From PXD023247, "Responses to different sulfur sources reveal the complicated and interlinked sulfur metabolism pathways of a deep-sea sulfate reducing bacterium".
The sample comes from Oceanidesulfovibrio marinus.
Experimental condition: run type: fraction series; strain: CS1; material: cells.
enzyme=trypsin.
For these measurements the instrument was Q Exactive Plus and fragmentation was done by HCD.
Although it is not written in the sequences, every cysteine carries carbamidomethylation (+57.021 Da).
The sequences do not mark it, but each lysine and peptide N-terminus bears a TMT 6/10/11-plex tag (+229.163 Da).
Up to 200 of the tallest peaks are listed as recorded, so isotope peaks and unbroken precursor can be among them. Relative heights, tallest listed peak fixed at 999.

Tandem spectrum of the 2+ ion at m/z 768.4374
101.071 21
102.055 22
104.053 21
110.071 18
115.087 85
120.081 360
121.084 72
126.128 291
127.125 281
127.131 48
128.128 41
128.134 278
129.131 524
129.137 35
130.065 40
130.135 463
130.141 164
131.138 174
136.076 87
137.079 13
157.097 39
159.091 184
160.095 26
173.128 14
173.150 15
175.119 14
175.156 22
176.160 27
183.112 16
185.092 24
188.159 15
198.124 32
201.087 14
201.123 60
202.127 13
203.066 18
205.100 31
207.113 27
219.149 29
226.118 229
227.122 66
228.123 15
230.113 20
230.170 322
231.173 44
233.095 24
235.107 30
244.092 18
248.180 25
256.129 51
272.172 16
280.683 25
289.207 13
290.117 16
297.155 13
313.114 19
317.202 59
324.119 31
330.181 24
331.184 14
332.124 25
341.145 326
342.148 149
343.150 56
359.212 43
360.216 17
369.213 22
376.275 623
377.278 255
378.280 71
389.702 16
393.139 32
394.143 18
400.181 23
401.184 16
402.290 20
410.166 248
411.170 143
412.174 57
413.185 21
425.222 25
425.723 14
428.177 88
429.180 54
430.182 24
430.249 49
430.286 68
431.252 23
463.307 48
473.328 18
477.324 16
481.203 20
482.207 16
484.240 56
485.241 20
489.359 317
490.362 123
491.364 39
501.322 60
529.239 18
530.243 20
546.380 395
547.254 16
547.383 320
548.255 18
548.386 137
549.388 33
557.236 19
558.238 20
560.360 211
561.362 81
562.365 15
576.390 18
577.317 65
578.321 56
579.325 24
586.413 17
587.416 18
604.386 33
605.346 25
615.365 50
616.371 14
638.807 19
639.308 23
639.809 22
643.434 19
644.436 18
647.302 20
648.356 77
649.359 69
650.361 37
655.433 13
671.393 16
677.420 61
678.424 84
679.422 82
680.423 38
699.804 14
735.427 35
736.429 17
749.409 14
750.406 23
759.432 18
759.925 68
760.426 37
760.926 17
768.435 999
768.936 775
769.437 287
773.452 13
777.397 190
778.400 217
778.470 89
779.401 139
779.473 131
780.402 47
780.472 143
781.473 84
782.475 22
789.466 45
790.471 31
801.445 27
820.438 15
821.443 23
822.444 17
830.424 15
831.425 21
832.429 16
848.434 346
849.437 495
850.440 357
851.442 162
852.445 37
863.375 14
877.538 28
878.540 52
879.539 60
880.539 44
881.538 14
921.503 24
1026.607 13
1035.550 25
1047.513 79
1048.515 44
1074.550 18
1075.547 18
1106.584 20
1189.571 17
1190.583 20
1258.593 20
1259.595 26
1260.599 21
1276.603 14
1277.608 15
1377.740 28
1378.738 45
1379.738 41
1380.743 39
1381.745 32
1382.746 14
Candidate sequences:
#1 SLANWMDLK (almost certain, 99%)
Formula: C64[13C]8H116N14[15N]2O18S; Backbone bonds with an ion: 8 of 8; Precursor neutral mass: 1534.860 Da; Residues the ladder does not order: none
Fragment matches: 104.053 = immonium M, 126.128 = tag reporter, 127.125 = tag reporter, 127.131 = tag reporter, 128.128 = tag reporter, 128.134 = tag reporter, 129.131 = tag reporter, 129.137 = tag reporter, 130.135 = tag reporter, 130.141 = tag reporter, 131.138 = tag reporter, 159.091 = immonium W, 160.095 = immonium W isotope, 230.170 = cleaved tag, 231.173 = cleaved tag isotope, 289.207 = a1, 317.202 = b1, 359.212 = y4-H2O++, 376.275 = y1, 377.278 = y1 isotope, 378.280 = y1 2nd isotope, 402.290 = a2, 430.286 = b2, 473.328 = a3, 489.359 = y2, 490.362 = y2 isotope, 491.364 = y2 2nd isotope, 501.322 = b3, 604.386 = y3, 615.365 = b4, 616.371 = b4 isotope, 735.427 = y4, 736.429 = y4 isotope, 759.432 = parent-H2O++, 759.925 = parent-NH3++, 760.426 = parent-NH3++ isotope, 760.926 = parent-NH3++ 2nd isotope, 768.435 = parent++, 768.936 = parent++ isotope, 769.437 = parent++ 2nd isotope, 773.452 = a5, 801.445 = b5, 921.503 = y5, 1035.550 = y6, 1047.513 = b7, 1048.515 = b7 isotope, 1106.584 = y7
Apparently also in the isolation window: EAFAEAPQDSFVTMGIK (3+), giving 430.249 = b2, 546.380 = y3, 577.317 = b3, 648.356 = b4, 677.420 = y4, 777.397 = b5, 778.470 = y5, 848.434 = b6, 877.538 = y6